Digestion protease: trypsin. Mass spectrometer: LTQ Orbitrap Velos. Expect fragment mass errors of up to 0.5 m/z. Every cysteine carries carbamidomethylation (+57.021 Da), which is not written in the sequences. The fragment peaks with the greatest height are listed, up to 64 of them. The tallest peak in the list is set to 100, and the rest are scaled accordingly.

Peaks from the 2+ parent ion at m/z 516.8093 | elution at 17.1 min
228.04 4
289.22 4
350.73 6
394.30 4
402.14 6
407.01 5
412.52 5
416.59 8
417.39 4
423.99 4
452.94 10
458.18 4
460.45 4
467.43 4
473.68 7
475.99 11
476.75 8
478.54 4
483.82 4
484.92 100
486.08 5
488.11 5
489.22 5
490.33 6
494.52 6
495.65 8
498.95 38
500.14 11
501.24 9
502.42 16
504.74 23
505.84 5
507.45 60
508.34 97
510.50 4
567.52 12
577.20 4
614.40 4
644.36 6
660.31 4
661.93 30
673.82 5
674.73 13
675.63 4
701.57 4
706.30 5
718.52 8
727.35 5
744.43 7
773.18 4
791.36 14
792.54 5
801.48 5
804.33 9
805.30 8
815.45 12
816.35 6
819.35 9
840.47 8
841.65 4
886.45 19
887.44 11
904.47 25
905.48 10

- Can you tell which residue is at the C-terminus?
  It is lysine (K).

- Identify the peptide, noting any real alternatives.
  KLM(+15.99)EILAAK
P(correct): 99%
Other contenders: -

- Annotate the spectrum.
  289.22 [y3], 402.14 [y4], 452.94 [y8^2+], 507.45 [precursor-H2O^2+], 644.36 [y6], 727.35 [b6-NH3], 744.43 [b6], 791.36 [y7], 792.54 [y7 isotope], 815.45 [b7], 816.35 [b7 isotope], 886.45 [b8], 887.44 [b8 isotope], 904.47 [y8], 905.48 [y8 isotope]

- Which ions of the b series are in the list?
  b6, b7 and b8.